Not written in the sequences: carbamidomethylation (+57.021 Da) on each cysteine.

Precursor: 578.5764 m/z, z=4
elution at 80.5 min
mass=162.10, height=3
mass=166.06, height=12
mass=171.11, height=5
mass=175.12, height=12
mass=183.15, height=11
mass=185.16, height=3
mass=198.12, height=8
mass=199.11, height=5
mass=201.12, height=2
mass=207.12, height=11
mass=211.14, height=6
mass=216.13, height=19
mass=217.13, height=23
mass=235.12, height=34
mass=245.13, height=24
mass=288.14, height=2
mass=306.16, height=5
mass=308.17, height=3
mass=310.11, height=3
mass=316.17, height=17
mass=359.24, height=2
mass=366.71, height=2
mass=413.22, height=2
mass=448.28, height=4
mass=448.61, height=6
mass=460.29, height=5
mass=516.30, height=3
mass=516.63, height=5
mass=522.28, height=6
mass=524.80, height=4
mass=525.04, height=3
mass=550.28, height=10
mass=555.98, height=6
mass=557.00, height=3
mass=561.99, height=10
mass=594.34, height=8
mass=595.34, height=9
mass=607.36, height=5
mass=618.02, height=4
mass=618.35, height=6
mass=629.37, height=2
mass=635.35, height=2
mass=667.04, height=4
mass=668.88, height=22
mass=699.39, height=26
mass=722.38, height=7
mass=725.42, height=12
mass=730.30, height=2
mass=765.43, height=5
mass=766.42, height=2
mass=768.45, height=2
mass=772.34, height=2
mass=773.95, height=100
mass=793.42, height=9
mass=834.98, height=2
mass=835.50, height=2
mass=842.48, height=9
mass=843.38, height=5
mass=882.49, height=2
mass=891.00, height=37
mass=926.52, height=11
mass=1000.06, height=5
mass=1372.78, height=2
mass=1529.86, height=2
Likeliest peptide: SKPFAPHPLFSGFIRAALAQR (prob. 0.99)
Calculated mass: 2310.2749 Da; Cleavages seen: 11 of 20; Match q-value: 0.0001; Protein match: CTP synthase (pyrG, Q1DDB7); Protein positions: 515-535
Explained peaks:
175.12,y1
183.15,internal PL-CO
198.12,b2-H2O
199.11,b2-NH3
207.12,internal PH-CO
211.14,internal PL
216.13,b2
217.13,internal PF-CO
235.12,internal PH
245.13,internal PF
306.16,internal APH
316.17,internal PFA
413.22,internal PFAP
516.30,y14³⁺
516.63,y14³⁺+i
524.80,y19⁴⁺
525.04,y19⁴⁺+i
550.28,internal PFAPH
561.99,y15³⁺
594.34,y16³⁺
595.34,y11²⁺
618.02,y17³⁺
618.35,y17³⁺+i
629.37,y6
667.04,y18³⁺
668.88,y12²⁺
699.39,y19³⁺
725.42,y13²⁺
765.43,y14-NH3²⁺
768.45,y7-NH3
773.95,y14²⁺
842.48,y15²⁺
882.49,y16-NH3²⁺
891.00,y16²⁺
926.52,y17²⁺
1000.06,y18²⁺
1529.86,y14-NH3
Another precursor seems to contribute: LMGHDFAAVADFTLAR (3+), giving y3 359.24, y4 460.29, y5 607.36, y6 722.38, b7 772.34, y7 793.42, b8 843.38

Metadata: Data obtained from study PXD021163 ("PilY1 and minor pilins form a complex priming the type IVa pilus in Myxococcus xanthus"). Sample organism: Myxococcus xanthus DK 1622. Sample details: strain: DK1622 derivative. Peptides were produced with trypsin as the protease. The experiment used Q Exactive as its mass spectrometer.